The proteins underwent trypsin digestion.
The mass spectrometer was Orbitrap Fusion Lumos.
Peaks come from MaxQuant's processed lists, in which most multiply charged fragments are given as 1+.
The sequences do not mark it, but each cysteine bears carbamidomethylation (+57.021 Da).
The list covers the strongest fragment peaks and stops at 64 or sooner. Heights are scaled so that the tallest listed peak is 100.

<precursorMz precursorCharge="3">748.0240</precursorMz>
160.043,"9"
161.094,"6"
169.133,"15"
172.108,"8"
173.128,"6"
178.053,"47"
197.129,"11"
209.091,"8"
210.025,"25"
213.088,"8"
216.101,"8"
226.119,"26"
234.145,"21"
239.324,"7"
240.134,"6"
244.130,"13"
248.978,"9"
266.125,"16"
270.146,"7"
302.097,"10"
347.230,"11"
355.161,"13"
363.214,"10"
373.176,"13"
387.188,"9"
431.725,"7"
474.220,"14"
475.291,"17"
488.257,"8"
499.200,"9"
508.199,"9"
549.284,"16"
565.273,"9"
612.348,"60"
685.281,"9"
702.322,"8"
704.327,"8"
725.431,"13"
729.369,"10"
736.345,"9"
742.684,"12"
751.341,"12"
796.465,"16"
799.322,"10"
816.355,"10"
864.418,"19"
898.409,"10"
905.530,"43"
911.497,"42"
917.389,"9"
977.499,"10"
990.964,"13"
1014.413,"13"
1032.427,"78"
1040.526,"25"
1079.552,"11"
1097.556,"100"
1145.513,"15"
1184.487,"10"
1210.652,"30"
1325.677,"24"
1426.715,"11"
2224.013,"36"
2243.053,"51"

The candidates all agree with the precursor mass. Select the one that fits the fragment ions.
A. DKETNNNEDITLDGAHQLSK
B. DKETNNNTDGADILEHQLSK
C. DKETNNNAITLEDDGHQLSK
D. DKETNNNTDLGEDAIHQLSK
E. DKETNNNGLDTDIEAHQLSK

Answer: D, DKETNNNTDLGEDAIHQLSK. The b and y ions that match come to 9 for A, 14 for B, 9 for C, 21 for D and 10 for E.

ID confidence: almost certain
Peaks accounted for: {"216.101": "TN internal", "226.119": "b2-H2O", "234.145": "y2", "244.130": "b2", "266.125": "HQ internal", "302.097": "GED internal", "347.230": "y3", "355.161": "b3-H2O", "363.214": "y6(2+)", "373.176": "b3", "387.188": "TDLG internal", "474.220": "b4", "475.291": "y4", "508.199": "b9-NH3(2+)", "549.284": "y10(2+)", "612.348": "y5", "685.281": "b6-NH3", "725.431": "y6", "796.465": "y7", "799.322": "b7-NH3", "816.355": "b7", "911.497": "y8", "917.389": "b8", "990.964": "y18-H2O(2+)", "1014.413": "b9-H2O", "1032.427": "b9", "1040.526": "y9", "1079.552": "y10-H2O", "1097.556": "y10", "1145.513": "b10", "1210.652": "y11", "1325.677": "y12", "1426.715": "y13"}